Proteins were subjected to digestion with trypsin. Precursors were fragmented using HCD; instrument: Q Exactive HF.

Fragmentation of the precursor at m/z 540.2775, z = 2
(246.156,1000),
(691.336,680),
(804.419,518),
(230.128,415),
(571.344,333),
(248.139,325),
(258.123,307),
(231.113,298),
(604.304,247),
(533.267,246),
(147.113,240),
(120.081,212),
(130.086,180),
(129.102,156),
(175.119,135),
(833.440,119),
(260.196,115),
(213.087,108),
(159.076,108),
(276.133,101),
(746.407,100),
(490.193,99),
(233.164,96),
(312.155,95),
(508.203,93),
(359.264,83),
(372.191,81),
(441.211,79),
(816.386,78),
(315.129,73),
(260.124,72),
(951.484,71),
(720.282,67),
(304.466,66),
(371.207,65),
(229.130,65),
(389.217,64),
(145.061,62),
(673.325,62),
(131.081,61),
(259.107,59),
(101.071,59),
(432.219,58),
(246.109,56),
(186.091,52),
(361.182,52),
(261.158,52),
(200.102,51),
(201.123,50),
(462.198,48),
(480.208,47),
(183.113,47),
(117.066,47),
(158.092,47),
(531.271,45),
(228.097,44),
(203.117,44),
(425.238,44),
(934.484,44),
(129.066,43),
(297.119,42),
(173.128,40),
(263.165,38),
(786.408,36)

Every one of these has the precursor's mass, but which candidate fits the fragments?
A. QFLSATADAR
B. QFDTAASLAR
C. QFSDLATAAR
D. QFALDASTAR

Answer: A

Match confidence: 99%
What each peak is:
* 175.119 = y1
* 246.156 = y2
* 361.182 = y3
* 432.219 = y4
* 533.267 = y5
* 604.304 = y6
* 691.336 = y7
* 804.419 = y8
* 951.484 = y9
* 276.133 = b2
* 389.217 = b3
* 158.092 = y1-NH3
* 229.130 = y2-NH3
* 673.325 = y7-H2O
* 786.408 = y8-H2O
* 258.123 = b2-H2O
* 259.107 = b2-NH3
* 371.207 = b3-H2O
* 372.191 = b3-NH3
* 816.386 = b8-H2O
* 101.071 = a1
* 248.139 = a2
* 531.271 = p-H2O^2
* 131.081 = internal SA-CO
* 159.076 = internal SA
* 173.128 = internal LS-CO
* 183.113 = internal LS-H2O
* 201.123 = internal LS
* 233.164 = internal FL-CO
* 260.124 = internal SAT
* 261.158 = internal FL
* 120.081 = immonium F